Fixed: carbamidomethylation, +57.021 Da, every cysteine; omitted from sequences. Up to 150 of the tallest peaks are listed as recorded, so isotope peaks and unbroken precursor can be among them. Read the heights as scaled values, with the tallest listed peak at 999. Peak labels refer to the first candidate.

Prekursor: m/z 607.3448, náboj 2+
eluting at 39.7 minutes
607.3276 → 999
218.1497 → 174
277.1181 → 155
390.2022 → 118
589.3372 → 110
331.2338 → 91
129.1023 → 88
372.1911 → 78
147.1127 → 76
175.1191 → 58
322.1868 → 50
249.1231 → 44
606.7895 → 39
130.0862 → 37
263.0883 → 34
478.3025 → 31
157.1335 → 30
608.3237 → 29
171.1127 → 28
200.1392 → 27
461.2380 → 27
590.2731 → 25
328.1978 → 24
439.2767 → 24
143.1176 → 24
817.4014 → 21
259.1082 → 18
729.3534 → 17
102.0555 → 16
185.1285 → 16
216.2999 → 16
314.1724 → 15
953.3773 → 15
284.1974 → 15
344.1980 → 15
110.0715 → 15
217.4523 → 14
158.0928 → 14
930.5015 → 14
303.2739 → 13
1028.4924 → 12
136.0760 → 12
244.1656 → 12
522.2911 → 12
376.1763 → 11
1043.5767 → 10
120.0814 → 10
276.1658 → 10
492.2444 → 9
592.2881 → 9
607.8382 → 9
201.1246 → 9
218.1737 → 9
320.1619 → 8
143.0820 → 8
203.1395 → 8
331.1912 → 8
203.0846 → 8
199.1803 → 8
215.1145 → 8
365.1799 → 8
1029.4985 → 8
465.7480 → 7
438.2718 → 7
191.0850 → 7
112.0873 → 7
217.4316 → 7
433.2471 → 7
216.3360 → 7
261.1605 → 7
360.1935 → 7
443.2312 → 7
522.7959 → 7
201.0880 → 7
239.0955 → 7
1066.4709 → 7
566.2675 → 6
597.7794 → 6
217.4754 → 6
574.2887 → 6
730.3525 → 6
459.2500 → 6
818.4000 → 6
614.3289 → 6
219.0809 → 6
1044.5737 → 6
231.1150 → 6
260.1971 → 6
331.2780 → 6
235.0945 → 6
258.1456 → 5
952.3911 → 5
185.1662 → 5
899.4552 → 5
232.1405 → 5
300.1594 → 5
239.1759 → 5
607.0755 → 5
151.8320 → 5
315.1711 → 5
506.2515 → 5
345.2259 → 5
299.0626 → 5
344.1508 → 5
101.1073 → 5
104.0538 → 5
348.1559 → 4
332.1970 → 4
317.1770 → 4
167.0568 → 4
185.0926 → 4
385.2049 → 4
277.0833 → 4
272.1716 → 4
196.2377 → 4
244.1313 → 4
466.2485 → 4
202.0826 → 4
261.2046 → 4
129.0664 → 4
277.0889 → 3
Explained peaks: 147.1127 (y1+), 244.1656 (y2+), 331.1912 (y3+), 459.2500 (y4+), 574.2887 (y5+), 817.4014 (y7+), 930.5015 (y8+), 465.7480 (y8++), 1043.5767 (y9+), 522.2911 (y9++), 171.1127 (b2+), 284.1974 (b3+), 129.1023 (y1-H2O+), 130.0862 (y1-NH3+), 314.1724 (y3-NH3+), 433.2471 (b8-H2O++), 143.1176 (a2+), 101.1073 (Imm-K), 466.2485 (y8++ 13C), 522.7959 (y9++ 13C), 818.4000 (y7+ 13C), 1044.5737 (y9+ 13C)
Best candidate: AVLIDKDQSPK [probable]
Formula: C53H92N14O18
Matched intensity: 13%
Bonds covered: 8 of 10
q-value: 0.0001
Protein match: 3-hydroxyisobutyryl-CoA hydrolase, mitochondrial (HIBCH, Q6NVY1)
Protein positions: 348-358
Precursor neutral mass: 1212.675 Da
Stretches of unproven order: A1-V2, D5-K6
Likely co-fragmented peptide: AIEAVHNTAMR, charge 2, m/z 606.81; its peaks: 175.1191 (y1+), 185.1285 (b2+), 385.2049 (b4+), 592.2881 (y5+), 899.4552 (y8+), 1028.4924 (y9+)

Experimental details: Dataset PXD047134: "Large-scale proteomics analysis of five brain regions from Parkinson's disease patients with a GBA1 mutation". Sample from Homo sapiens. Experimental condition: material: brain tissue; clinical group: idiopathic Parkinson's disease. Peptides were generated by digestion with trypsin. The instrument in this experiment was Q Exactive HF; ions were fragmented by HCD.